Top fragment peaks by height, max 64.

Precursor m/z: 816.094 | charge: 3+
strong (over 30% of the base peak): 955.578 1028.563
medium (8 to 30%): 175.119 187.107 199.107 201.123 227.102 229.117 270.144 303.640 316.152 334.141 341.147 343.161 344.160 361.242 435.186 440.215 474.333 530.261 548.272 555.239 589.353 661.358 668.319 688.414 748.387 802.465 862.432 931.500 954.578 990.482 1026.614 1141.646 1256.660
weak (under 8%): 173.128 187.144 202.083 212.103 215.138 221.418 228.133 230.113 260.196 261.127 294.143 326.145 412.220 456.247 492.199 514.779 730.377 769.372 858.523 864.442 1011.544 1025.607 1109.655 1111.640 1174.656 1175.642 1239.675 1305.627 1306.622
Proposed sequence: M[Oxidation]K[Carboxymethyl]TILSNQTVDIPENVDITLK
Est. probability: 0.75
Peak annotations: y2 260.196 | y3 361.242 | y4 474.333 | y5 589.353 | y6 688.414 | y7 802.465 | y8 931.500 | y9 1028.563 | y9++ 514.779 | y10 1141.646 | y11 1256.660 | b2 334.141 | b3 435.186 | b4 548.272 | b5 661.358 | b6 748.387 | b7 862.432 | b8 990.482 | b11 1305.627 | y9-NH3 1011.544 | b2-CH4SO 270.144 | b4-H2O 530.261 | b6-H2O 730.377 | internal LS-CO 173.128 | internal TI-CO 187.144 | internal PE-CO 199.107 | internal LS 201.123 | internal SN 202.083 | internal QT-H2O 212.103 | internal TI 215.138 | internal PE 227.102 | internal DI 229.117 | internal QT 230.113 | internal ENV 343.161 | internal PENV 440.215 | internal PENVD 555.239 | internal PENVDI 668.319 | b11 iso1 1306.622

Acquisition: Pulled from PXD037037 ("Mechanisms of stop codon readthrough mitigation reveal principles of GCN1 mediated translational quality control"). Species listed for the study: Caenorhabditis elegans and Homo sapiens. Proteins were subjected to digestion with trypsin. Acquired on Q Exactive HF with HCD.